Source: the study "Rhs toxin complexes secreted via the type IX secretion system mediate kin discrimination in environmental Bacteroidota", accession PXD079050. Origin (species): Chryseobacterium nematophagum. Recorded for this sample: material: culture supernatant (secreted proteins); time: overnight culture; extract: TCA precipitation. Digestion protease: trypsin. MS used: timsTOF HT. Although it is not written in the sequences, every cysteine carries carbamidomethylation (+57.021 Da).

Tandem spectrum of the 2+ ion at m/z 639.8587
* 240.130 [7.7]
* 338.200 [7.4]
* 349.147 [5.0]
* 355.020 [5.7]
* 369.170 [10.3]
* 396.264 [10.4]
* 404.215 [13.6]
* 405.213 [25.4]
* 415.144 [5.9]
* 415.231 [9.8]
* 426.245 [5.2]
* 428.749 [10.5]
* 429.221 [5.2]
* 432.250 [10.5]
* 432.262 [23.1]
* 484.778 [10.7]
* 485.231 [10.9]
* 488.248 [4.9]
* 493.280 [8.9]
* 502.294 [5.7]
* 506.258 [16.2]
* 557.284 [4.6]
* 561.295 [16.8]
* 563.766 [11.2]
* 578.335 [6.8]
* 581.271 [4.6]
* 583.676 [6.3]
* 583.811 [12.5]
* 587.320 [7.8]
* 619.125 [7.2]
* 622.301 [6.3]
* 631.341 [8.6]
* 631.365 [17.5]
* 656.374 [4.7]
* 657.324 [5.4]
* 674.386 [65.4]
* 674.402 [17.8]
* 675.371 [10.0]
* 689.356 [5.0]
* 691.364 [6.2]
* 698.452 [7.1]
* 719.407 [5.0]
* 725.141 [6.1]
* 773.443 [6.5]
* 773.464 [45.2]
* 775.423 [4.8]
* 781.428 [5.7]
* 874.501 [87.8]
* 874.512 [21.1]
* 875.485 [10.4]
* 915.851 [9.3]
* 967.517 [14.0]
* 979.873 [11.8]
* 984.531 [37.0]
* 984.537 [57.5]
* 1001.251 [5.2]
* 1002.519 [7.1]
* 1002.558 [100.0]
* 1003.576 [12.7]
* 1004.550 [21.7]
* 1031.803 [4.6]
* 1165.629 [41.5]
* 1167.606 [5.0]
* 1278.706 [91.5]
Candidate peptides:
  IYQTVIEKER: 0.99
Elemental formula: C57H95N15O18; Calculated monoisotopic mass: 1277.6980 Da; Precursor mass error: +3.8 ppm; Share of listed intensity explained: 55%; Bond coverage: 7 of 9; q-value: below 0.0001; Source protein: CTP synthase (pyrG, A0A3M7L7K0); Precursor neutral mass: 1277.703 Da
Ion assignments:
* 240.130 [7.7] "n/a"
* 338.200 [7.4] "n/a"
* 349.147 [5.0] "n/a"
* 355.020 [5.7] "n/a"
* 369.170 [10.3] "n/a"
* 396.264 [10.4] "n/a"
* 404.215 [13.6] "n/a"
* 405.213 [25.4] "b3+"
* 415.144 [5.9] "n/a"
* 415.231 [9.8] "y3-NH3+"
* 426.245 [5.2] "n/a"
* 428.749 [10.5] "y7-H2O++"
* 429.221 [5.2] "n/a"
* 432.250 [10.5] "n/a"
* 432.262 [23.1] "y3+"
* 484.778 [10.7] "n/a"
* 485.231 [10.9] "n/a"
* 488.248 [4.9] "b4-H2O+"
* 493.280 [8.9] "n/a"
* 502.294 [5.7] "n/a"
* 506.258 [16.2] "b4+"
* 557.284 [4.6] "n/a"
* 561.295 [16.8] "y4+"
* 563.766 [11.2] "n/a"
* 578.335 [6.8] "n/a"
* 581.271 [4.6] "n/a"
* 583.676 [6.3] "n/a"
* 583.811 [12.5] "n/a"
* 587.320 [7.8] "b5-H2O+"
* 619.125 [7.2] "n/a"
* 622.301 [6.3] "n/a"
* 631.341 [8.6] "prec-NH3++"
* 631.365 [17.5] "n/a"
* 656.374 [4.7] "y5-H2O+"
* 657.324 [5.4] "n/a"
* 674.386 [65.4] "y5+"
* 674.402 [17.8] "n/a"
* 675.371 [10.0] "n/a"
* 689.356 [5.0] "n/a"
* 691.364 [6.2] "n/a"
* 698.452 [7.1] "n/a"
* 719.407 [5.0] "n/a"
* 725.141 [6.1] "n/a"
* 773.443 [6.5] "y6+"
* 773.464 [45.2] "n/a"
* 775.423 [4.8] "n/a"
* 781.428 [5.7] "n/a"
* 874.501 [87.8] "y7+"
* 874.512 [21.1] "n/a"
* 875.485 [10.4] "n/a"
* 915.851 [9.3] "n/a"
* 967.517 [14.0] "n/a"
* 979.873 [11.8] "n/a"
* 984.531 [37.0] "n/a"
* 984.537 [57.5] "y8-H2O+"
* 1001.251 [5.2] "n/a"
* 1002.519 [7.1] "n/a"
* 1002.558 [100.0] "y8+"
* 1003.576 [12.7] "n/a"
* 1004.550 [21.7] "n/a"
* 1031.803 [4.6] "n/a"
* 1165.629 [41.5] "y9+"
* 1167.606 [5.0] "n/a"
* 1278.706 [91.5] "prec+"